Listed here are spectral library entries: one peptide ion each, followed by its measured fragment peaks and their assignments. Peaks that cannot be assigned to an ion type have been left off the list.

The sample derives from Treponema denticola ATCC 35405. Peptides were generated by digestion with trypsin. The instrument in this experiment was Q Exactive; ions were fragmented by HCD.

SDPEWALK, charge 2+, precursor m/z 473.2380
x=129.102 | rel_int=999 | ann=y_1-H2O
x=147.113 | rel_int=687 | ann=y_1
x=130.086 | rel_int=589 | ann=y_1-NH3
x=175.072 | rel_int=512 | ann=a_2
x=484.220 | rel_int=510 | ann=int. PEWA
x=413.183 | rel_int=424 | ann=int. PEW
x=517.313 | rel_int=365 | ann=y_4
x=260.197 | rel_int=278 | ann=y_2
x=203.067 | rel_int=267 | ann=b_2
x=646.358 | rel_int=243 | ann=y_5
x=331.233 | rel_int=226 | ann=y_3
x=743.409 | rel_int=219 | ann=y_6
x=159.092 | rel_int=208 | ann=W immonium
x=387.166 | rel_int=147 | ann=int. EWA
x=628.347 | rel_int=94 | ann=y_5-H2O
Match probability: 99%

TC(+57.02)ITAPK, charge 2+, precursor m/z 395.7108
x=147.113 | rel_int=999 | ann=y_1
x=129.102 | rel_int=983 | ann=y_1-H2O
x=244.166 | rel_int=779 | ann=y_2
x=130.086 | rel_int=602 | ann=y_1-NH3
x=226.155 | rel_int=166 | ann=y_2-H2O
x=262.086 | rel_int=160 | ann=b_2
x=416.251 | rel_int=136 | ann=y_4
x=315.204 | rel_int=125 | ann=y_3
x=529.336 | rel_int=113 | ann=y_5
x=133.043 | rel_int=69 | ann=C(cam) immonium
x=689.365 | rel_int=62 | ann=y_6
x=357.161 | rel_int=60 | ann=b_3-H2O
x=234.091 | rel_int=34 | ann=a_2
x=375.173 | rel_int=33 | ann=b_3
x=345.186 | rel_int=26 | ann=y_6 2+
Match probability: 99%

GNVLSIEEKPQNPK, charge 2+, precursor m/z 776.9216
x=172.072 | rel_int=999 | ann=b_2
x=583.321 | rel_int=709 | ann=y_5
x=271.141 | rel_int=628 | ann=b_3
x=129.102 | rel_int=349 | ann=y_1-H2O
x=244.166 | rel_int=318 | ann=y_2
x=340.162 | rel_int=290 | ann=int. PQN
x=1169.621 | rel_int=281 | ann=y_10
x=243.146 | rel_int=212 | ann=a_3
x=147.113 | rel_int=195 | ann=y_1
x=226.119 | rel_int=186 | ann=int. PQ
x=969.504 | rel_int=178 | ann=y_8
x=240.134 | rel_int=158 | ann=int. EK-H2O
x=201.124 | rel_int=145 | ann=int. LS
x=358.210 | rel_int=140 | ann=y_3
x=840.455 | rel_int=138 | ann=y_7
x=711.422 | rel_int=133 | ann=y_6
x=173.128 | rel_int=128 | ann=int. LS-CO
x=155.046 | rel_int=112 | ann=b_2-NH3
x=1082.597 | rel_int=111 | ann=y_9
x=1282.705 | rel_int=91 | ann=y_11
x=130.086 | rel_int=89 | ann=y_1-NH3
x=226.155 | rel_int=88 | ann=y_2-H2O
x=566.296 | rel_int=85 | ann=y_5-NH3
x=258.145 | rel_int=81 | ann=int. EK
x=341.180 | rel_int=65 | ann=y_3-NH3
x=453.246 | rel_int=57 | ann=b_5-H2O
x=585.309 | rel_int=55 | ann=y_10 2+
x=330.168 | rel_int=34 | ann=int. SIE
x=541.798 | rel_int=32 | ann=y_9 2+
x=459.210 | rel_int=32 | ann=int. SIEE
x=951.488 | rel_int=28 | ann=y_8-H2O
x=476.251 | rel_int=27 | ann=y_8-H2O 2+
x=384.224 | rel_int=27 | ann=b_4
x=454.232 | rel_int=26 | ann=b_5-NH3
x=212.104 | rel_int=26 | ann=int. NP
x=468.258 | rel_int=25 | ann=y_4-H2O
Match probability: 99%